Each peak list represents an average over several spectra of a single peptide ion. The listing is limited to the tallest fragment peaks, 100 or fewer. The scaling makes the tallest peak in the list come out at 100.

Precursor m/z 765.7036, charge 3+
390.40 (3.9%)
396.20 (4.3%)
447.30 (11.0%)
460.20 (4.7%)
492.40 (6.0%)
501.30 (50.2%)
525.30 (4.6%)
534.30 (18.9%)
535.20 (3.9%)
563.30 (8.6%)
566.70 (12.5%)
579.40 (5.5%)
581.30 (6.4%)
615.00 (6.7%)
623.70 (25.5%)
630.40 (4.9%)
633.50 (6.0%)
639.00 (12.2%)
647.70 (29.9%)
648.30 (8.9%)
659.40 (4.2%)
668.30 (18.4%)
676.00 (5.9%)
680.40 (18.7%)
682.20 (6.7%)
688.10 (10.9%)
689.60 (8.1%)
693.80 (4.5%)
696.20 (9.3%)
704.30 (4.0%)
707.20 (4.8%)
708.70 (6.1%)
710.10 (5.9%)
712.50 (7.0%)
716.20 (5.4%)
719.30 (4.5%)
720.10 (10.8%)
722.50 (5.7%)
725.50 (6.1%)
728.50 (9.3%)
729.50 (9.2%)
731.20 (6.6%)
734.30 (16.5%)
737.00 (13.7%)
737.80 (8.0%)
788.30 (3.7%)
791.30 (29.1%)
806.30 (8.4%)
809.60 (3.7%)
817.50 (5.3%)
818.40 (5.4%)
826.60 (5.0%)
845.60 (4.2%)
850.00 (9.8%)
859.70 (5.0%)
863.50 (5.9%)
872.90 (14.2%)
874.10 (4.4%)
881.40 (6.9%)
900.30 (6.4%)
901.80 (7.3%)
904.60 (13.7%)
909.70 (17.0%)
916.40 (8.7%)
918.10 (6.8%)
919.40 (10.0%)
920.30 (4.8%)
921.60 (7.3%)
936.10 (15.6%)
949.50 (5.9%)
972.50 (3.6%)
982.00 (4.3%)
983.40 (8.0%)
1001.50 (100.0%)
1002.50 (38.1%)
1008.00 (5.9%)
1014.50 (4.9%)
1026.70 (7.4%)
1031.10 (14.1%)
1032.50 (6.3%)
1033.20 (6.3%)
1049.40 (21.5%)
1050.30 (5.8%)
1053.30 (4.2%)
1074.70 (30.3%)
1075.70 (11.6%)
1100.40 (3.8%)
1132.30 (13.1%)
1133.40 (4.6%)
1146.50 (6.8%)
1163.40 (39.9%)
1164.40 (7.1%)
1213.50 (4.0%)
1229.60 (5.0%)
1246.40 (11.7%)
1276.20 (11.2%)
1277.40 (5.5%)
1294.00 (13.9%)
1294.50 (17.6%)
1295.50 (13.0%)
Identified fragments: 447.30 is y4, 534.30 is y5 +S, 734.30 is y7 +SL, 791.30 is y8 +G, 1001.50 is y10 +PI, 501.30 is y10^2, 566.70 is y11^2 +M, 623.70 is y12^2 +N, 680.40 is y13^2 +I, 737.00 is y14^2 +L, 909.70 is y17^2 +TDE, 1049.40 is b9, 1163.40 is b10 +N, 1294.50 is b11 +M, 647.70 is b11^2, 696.20 is b12^2 +P, 850.00 is y16-H2O^2, 806.30 is b7-NH3, 1074.70 is b20^2 or y20-H2O^2, 535.20 is y5 iso1, 1002.50 is y10 iso1, 1050.30 is b9 iso1, 1164.40 is b10 iso1, 1295.50 is b11 iso1
Ranking:
1. ENSFTDELINMPIGSLSGGWK 0.99
Mods: none | Chemical formula: C101H155N25O34S | Calculated monoisotopic mass: 2294.0889 Da | Share of listed intensity explained: 50% | From protein: Elongation factor 3 (tef3, O94489) | Taxon: Schizosaccharomyces pombe

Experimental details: The sample is from Schizosaccharomyces pombe. Note that fragmentation was by CID. Fragments were measured at unit resolution, so match them within 0.5 m/z.